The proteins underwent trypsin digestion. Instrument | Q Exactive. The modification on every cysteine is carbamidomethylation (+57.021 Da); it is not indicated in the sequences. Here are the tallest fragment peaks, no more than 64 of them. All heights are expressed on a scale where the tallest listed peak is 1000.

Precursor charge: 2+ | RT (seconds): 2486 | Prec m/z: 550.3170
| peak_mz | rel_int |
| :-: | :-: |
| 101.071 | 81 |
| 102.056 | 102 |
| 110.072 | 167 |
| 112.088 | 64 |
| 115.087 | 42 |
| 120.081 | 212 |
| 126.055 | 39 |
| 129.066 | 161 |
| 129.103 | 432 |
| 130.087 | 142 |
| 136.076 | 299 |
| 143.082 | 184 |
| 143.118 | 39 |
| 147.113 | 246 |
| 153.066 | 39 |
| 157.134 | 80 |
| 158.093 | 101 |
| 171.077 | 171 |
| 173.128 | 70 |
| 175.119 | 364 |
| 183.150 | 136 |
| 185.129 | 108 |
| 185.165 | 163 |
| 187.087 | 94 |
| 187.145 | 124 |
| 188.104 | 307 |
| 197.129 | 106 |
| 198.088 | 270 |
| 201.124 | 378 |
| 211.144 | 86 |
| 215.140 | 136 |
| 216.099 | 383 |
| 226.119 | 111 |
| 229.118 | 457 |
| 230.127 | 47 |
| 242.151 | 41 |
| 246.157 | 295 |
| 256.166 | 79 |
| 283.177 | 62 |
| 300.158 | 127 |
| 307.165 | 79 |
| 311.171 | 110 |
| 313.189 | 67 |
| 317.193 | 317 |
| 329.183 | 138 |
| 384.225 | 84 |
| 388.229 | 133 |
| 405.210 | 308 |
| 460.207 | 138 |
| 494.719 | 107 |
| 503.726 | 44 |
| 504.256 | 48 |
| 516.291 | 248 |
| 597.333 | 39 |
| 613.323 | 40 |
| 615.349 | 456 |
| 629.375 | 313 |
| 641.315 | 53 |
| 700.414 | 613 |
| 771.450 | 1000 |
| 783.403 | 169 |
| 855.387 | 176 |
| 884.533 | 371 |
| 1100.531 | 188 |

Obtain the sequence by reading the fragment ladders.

The precursor m/z of 550.3170 at charge 2+ translates to a neutral mass of 1098.619 Da.

y-ion series, C-terminus onward, starting at 19.018 (water plus a proton):
y1 175.119: +156.101 = R
y2 246.157: +71.038 = A
y3 317.193: +71.036 = A
y4 388.229: +71.036 = A
y5 516.291: +128.062 = Q
y6 629.375: +113.084 = L/I
y7 700.414: +71.039 = A
y8 771.450: +71.036 = A
y9 884.533: +113.083 = L/I
Delta mass, final y ion to intact peptide (MH+): 215.09 = a gap, perhaps N + T, or Q + S

b fragments, read from the N-terminus, starting with one proton (1.007):
b2 216.099: +215.092 = a gap, perhaps N + T, or Q + S
b3 329.183: +113.084 = L/I

From these steps alone: (215.092 Da)LAALQAAAR. Any L could be I.

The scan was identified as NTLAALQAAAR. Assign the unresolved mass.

- NT: calculated 215.091, observed 215.092
Total: 1098.615 Da calculated, 1098.619 Da from the precursor.

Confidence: near certain
Peak identities: 101.071 imm. Q, 112.088 imm. R-NH3, 115.087 int. AA-CO, 143.082 int. AA, 157.134 int. LA-CO, 158.093 y1-NH3, 175.119 y1, 185.129 int. LA, 187.145 int. TL-CO, 188.104 a2, 197.129 int. TL-H2O, 198.088 b2-H2O, 215.140 int. TL, 216.099 b2, 242.151 int. LQ, 246.157 y2, 256.166 int. LAA, 311.171 b3-H2O, 313.189 int. ALQ, 317.193 y3, 329.183 b3, 384.225 int. AALQ, 388.229 y4, 516.291 y5, 629.375 y6, 700.414 y7, 771.450 y8, 884.533 y9